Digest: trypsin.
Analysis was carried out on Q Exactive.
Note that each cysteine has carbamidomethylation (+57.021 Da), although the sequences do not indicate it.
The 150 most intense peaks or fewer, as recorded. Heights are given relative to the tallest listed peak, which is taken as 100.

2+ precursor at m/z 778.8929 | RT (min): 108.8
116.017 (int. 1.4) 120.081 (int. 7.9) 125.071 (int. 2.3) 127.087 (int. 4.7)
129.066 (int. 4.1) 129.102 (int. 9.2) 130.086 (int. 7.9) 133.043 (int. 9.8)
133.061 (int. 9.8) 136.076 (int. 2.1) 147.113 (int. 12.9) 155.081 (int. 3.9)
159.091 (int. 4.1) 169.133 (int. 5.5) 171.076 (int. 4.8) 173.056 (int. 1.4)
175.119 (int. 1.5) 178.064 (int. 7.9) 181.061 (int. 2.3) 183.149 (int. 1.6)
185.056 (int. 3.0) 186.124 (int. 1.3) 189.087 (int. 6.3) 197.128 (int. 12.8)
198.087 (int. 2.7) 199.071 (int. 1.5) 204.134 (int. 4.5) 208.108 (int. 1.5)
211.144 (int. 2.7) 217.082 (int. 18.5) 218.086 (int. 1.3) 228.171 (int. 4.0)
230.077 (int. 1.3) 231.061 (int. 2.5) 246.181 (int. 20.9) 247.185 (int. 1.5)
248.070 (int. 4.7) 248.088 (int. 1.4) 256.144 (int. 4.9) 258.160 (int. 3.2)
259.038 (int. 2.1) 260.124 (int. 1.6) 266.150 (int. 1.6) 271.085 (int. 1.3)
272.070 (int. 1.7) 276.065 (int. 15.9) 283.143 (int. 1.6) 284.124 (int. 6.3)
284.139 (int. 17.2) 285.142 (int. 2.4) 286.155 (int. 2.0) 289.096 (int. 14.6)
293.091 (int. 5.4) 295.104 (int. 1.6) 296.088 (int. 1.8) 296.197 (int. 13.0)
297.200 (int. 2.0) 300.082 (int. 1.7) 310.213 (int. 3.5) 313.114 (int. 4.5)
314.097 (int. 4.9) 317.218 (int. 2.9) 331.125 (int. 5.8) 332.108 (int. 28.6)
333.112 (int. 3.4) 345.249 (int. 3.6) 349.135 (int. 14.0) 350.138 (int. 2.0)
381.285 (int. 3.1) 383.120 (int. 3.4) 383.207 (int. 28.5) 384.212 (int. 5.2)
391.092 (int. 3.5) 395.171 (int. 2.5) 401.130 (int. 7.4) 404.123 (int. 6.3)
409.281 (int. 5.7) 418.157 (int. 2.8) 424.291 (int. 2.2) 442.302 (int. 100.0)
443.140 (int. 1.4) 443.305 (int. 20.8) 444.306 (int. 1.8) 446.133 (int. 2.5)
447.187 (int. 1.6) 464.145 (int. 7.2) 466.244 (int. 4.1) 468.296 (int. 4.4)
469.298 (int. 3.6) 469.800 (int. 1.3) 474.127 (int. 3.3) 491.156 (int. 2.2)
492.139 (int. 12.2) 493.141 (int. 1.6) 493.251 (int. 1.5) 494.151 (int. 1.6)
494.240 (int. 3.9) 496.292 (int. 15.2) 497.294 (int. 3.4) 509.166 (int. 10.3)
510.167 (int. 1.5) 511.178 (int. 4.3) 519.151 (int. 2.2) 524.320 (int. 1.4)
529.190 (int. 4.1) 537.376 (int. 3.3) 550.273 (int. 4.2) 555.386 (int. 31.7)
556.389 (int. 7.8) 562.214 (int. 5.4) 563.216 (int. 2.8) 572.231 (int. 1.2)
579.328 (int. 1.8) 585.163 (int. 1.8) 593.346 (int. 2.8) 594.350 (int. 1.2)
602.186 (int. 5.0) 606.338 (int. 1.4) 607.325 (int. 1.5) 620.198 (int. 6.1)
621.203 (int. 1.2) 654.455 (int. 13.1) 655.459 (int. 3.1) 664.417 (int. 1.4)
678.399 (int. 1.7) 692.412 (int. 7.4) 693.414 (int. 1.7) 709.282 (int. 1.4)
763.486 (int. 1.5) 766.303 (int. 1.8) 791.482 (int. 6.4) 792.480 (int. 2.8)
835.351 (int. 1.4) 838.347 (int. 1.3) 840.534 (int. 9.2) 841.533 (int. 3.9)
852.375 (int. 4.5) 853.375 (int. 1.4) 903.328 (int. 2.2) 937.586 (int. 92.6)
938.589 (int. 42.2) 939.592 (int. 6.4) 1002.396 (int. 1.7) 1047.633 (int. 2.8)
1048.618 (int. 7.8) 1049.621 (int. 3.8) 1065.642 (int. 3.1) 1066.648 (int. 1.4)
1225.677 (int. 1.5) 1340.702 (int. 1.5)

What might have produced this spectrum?
TDDCQPWVLPVVK, probability 0.99

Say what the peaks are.
129.102 (y(1)-H2O); 130.086 (y(1)-NH3); 133.043 (C(cam) immonium); 147.113 (y(1)); 159.091 (W immonium); 169.133 (int. PV-CO); 183.149 (int. LP-CO); 189.087 (a(2)); 197.128 (int. PV); 199.071 (b(2)-H2O); 211.144 (int. LP); 217.082 (b(2)); 218.086 (b(2) iso1); 228.171 (y(2)-H2O); 231.061 (int. DD); 246.181 (y(2)); 247.185 (y(2) iso1); 248.070 (int. DC-CO); 256.144 (int. PW-CO); 258.160 (int. WV-CO); 276.065 (int. DC); 284.139 (int. PW); 285.142 (int. PW iso1); 286.155 (int. WV); 289.096 (int. CQ); 296.197 (int. PVV); 297.200 (int. PVV iso1); 310.213 (int. VLP); 314.097 (b(3)-H2O); 332.108 (b(3)); 333.112 (b(3) iso1); 345.249 (y(3)); 383.207 (int. PWV); 384.212 (int. PWV iso1); 391.092 (int. DDC); 404.123 (int. DCQ); 409.281 (int. VLPV); 424.291 (y(4)-H2O); 442.302 (y(4)); 443.305 (y(4) iso1); 444.306 (y(4) iso2); 464.145 (a(4)); 474.127 (b(4)-H2O); 492.139 (b(4)); 493.141 (b(4) iso1); 496.292 (int. PWVL); 497.294 (int. PWVL iso1); 519.151 (int. DDCQ); 555.386 (y(5)); 556.389 (y(5) iso1); 572.231 (int. CQPW); 593.346 (int. PWVLP); 594.350 (int. PWVLP iso1); 602.186 (b(5)-H2O); 620.198 (b(5)); 621.203 (b(5) iso1); 654.455 (y(6)); 655.459 (y(6) iso1); 692.412 (int. PWVLPV); 693.414 (int. PWVLPV iso1); 840.534 (y(7)); 841.533 (y(7) iso1); 903.328 (b(7)); 937.586 (y(8)); 938.589 (y(8) iso1); 939.592 (y(8) iso2); 1002.396 (b(8)); 1048.618 (y(9)-NH3); 1049.621 (y(9)-NH3 iso1); 1065.642 (y(9)); 1066.648 (y(9) iso1); 1225.677 (y(10)); 1340.702 (y(11))